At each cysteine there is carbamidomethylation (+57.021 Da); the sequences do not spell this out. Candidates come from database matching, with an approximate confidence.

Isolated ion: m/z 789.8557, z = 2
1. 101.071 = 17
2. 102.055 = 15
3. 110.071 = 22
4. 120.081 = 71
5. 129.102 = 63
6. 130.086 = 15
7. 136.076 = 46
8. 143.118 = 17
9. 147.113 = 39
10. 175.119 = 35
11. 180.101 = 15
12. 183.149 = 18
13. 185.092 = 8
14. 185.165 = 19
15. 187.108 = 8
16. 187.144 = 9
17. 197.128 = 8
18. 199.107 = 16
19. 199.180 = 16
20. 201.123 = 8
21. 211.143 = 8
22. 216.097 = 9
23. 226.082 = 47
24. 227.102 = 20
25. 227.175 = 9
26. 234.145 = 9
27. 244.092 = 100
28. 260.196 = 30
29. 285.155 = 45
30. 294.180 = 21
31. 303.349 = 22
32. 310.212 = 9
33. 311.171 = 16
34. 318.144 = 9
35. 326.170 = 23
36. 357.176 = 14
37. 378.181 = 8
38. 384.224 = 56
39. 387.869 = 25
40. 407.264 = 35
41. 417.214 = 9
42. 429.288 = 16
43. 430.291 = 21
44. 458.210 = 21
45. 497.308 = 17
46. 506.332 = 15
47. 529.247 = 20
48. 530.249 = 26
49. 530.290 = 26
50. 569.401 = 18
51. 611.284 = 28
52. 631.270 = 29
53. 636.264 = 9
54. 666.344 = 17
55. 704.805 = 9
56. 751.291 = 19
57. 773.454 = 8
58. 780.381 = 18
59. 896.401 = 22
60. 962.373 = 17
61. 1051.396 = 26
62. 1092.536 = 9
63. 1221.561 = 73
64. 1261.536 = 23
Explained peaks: 102.055 (immonium E), 120.081 (immonium F), 129.102 (y1-H2O), 130.086 (y1-NH3), 143.118 (a2), 147.113 (y1), 378.181 (y3), 631.270 (y11++), 636.264 (y5), 704.805 (y12++), 751.291 (y6), 1051.396 (y9), 1261.536 (y11)
Sequences that fit:
1. GIFPIDNAN[Deamidated]EEACK | 80%
Neutral mass: 1577.697 Da

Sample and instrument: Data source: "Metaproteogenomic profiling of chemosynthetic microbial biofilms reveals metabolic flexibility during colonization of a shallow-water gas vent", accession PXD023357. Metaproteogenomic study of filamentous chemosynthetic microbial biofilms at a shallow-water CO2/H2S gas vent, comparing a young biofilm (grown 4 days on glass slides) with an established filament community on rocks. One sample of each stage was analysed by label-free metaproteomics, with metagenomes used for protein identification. Cleavage enzyme: trypsin.